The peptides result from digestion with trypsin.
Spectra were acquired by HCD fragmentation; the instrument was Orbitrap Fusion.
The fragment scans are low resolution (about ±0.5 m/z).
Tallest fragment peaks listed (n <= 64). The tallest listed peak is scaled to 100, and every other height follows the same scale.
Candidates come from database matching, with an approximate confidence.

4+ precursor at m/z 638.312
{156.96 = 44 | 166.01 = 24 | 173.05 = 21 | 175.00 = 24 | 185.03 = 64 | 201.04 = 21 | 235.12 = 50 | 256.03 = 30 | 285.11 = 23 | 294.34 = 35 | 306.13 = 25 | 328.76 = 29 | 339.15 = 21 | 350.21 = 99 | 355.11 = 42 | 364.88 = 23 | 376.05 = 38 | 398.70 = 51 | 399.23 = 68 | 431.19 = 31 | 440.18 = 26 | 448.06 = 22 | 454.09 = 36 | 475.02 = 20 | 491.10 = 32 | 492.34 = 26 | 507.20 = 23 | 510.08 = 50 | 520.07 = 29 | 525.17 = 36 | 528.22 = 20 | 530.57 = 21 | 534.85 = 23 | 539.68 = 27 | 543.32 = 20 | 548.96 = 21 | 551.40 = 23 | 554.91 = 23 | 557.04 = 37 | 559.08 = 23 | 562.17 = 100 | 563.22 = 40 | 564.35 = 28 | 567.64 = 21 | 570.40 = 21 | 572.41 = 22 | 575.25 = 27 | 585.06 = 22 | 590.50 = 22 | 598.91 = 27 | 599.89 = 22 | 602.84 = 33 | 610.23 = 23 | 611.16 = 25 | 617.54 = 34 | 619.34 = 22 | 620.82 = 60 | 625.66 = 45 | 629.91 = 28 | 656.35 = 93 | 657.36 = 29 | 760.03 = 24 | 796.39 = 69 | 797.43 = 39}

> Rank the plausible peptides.
SPATTTTTASLIGVHGSGDPHADNSR
Confidence: almost certain

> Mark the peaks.
156.96 -> a2 or y1-18; 175.00 -> y1; 185.03 -> b2; 256.03 -> b3; 350.21 -> y6^2; 376.05 -> y3; 440.18 -> b5-18; 491.10 -> y4; 562.17 -> y5; 563.22 -> y5 iso1; 796.39 -> y7; 797.43 -> y7 iso1

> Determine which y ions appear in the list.
y1, y3, y4, y5, y6 and y7.

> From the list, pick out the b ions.
b2 and b3.

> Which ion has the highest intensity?
The signal at m/z 562.17 is annotated y5: the last 5 residues (ADNSR), charge 1+.

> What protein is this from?
Transcription factor SPATULA (SPT, Q9FUA4), residues 68 to 93 (shared; other genes: 2).